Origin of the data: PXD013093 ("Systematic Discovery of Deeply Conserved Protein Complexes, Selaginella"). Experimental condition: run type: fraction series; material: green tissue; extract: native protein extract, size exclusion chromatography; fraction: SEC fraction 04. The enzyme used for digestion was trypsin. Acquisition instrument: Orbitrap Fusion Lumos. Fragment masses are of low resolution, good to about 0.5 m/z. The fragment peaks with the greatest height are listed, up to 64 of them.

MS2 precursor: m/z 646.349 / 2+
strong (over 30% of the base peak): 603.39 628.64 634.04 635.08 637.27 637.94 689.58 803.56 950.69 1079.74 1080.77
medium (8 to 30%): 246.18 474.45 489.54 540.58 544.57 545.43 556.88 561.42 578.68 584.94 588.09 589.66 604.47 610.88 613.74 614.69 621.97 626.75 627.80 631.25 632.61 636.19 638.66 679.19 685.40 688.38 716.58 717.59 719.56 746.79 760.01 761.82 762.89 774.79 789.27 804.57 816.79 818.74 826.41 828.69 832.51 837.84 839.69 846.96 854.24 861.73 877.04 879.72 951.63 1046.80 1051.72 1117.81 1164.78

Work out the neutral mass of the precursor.
The calculation (m/z − 1.00728) × 2 returns 1290.683 Da.

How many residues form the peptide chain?
Residues: 11.

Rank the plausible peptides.
LVEFSLEEVAR
Confidence in the match: high, 99%

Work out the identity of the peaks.
474.45 is y4, 603.39 is y5, 716.58 is y6, 803.56 is y7, 950.69 is y8, 1079.74 is y9, 540.58 is y9++, 489.54 is b4, 689.58 is b6, 818.74 is b7, 1046.80 is b9, 1117.81 is b10, 637.27 is precursor-H2O++, 604.47 is y5 isotope, 717.59 is y6 isotope, 804.57 is y7 isotope, 951.63 is y8 isotope, 1080.77 is y9 isotope

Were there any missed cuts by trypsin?
The peptide contains none.

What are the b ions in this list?
b4, b6, b7, b9 and b10.